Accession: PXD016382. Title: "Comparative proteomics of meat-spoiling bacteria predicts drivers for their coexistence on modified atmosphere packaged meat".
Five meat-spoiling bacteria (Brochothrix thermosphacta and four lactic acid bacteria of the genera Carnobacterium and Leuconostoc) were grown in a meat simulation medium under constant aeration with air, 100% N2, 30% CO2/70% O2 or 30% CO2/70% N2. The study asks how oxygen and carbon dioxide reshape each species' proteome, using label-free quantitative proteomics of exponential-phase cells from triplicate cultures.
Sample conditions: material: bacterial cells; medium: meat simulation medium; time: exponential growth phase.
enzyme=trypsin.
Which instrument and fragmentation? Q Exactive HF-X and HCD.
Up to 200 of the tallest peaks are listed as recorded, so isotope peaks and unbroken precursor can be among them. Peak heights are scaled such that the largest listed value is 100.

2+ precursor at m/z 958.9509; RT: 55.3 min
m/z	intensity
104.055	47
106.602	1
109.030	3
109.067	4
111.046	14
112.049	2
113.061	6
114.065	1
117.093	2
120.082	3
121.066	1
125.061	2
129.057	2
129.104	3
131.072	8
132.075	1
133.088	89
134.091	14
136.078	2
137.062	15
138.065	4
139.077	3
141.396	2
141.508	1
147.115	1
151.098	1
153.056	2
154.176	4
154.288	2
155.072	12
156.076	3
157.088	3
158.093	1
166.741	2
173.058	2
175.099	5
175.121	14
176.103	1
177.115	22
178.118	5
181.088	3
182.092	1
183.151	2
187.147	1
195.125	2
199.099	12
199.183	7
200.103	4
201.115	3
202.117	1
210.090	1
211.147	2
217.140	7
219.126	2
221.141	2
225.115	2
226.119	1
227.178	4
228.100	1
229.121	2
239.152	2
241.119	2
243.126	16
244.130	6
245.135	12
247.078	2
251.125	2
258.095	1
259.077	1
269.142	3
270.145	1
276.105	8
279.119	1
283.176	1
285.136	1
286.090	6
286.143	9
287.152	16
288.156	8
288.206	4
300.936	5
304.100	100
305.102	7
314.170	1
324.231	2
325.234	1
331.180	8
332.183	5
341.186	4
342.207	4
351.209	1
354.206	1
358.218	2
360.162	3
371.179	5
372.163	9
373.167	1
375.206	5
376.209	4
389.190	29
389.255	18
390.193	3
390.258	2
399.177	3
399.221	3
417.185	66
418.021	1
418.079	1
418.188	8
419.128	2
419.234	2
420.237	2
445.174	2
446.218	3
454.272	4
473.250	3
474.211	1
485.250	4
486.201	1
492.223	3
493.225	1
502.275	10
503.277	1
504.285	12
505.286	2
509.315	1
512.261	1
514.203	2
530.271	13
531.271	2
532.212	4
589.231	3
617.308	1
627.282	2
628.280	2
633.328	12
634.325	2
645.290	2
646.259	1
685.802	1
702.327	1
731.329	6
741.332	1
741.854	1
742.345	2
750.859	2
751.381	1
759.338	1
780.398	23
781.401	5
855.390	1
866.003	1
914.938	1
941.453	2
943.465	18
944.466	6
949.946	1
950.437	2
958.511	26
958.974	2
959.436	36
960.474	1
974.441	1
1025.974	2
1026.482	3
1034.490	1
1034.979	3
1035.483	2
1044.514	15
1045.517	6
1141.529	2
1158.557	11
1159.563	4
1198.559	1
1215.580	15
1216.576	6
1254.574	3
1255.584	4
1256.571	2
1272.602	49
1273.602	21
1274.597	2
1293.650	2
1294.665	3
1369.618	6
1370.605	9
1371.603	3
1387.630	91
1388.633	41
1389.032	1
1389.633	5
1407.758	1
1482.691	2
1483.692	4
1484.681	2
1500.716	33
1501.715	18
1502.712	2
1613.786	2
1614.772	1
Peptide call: GDMLIDGGNTYFEDTIR
Estimated confidence: almost certain, 99%
Elemental formula: C82H125N21O30S
Share of listed intensity explained: 60%
Backbone bonds with an ion: 15 of 16
Neutral mass: 1915.887 Da
Order not fixed by the main ion series: G1-D2
Interpreted peaks: 104.055: immonium M, 120.082: immonium F, 136.078: immonium Y, 158.093: y_1-NH3, 173.058: b_2, 175.121: y_1, 199.183: int. LI-CO, 217.140: int. ML-CO, 227.178: int. LI, 229.121: int. ID, 245.135: int. ML, 247.078: int. DM, 276.105: a_3, 286.090: b_3-H2O, 286.143: int. IDG, 288.206: y_2, 304.100: b_3, 305.102: b_3 M+1, 342.207: int. LID, 358.218: int. MLI, 360.162: int. DML, 389.190: a_4, 389.255: y_3, 390.193: a_4 M+1, 390.258: y_3 M+1, 399.177: b_4-H2O, 417.185: b_4, 418.188: b_4 M+1, 473.250: int. DMLI, 502.275: a_5, 503.277: a_5 M+1, 504.285: y_4, 505.286: y_4 M+1, 512.261: b_5-H2O, 530.271: b_5, 531.271: b_5 M+1, 627.282: b_6-H2O, 633.328: y_5, 685.802: y_12-NH3++, 702.327: b_7, 741.332: b_8-H2O, 741.854: y_13-H2O++, 742.345: y_13-NH3++, 750.859: y_13++, 759.338: b_8, 780.398: y_6, 781.401: y_6 M+1, 943.465: y_7, 944.466: y_7 M+1, 949.946: parent-H2O++, 950.437: parent-NH3++, 974.441: b_10, 1044.514: y_8, 1045.517: y_8 M+1, 1141.529: y_9-NH3, 1158.557: y_9, 1159.563: y_9 M+1, 1198.559: y_10-NH3, 1215.580: y_10, 1216.576: y_10 M+1, 1255.584: y_11-NH3, 1272.602: y_11, 1273.602: y_11 M+1, 1274.597: y_11 M+2, 1369.618: y_12-H2O, 1370.605: y_12-NH3, 1371.603: y_12-NH3 M+1, 1387.630: y_12, 1388.633: y_12 M+1, 1389.633: y_12 M+2, 1483.692: y_13-NH3, 1500.716: y_13, 1501.715: y_13 M+1, 1502.712: y_13 M+2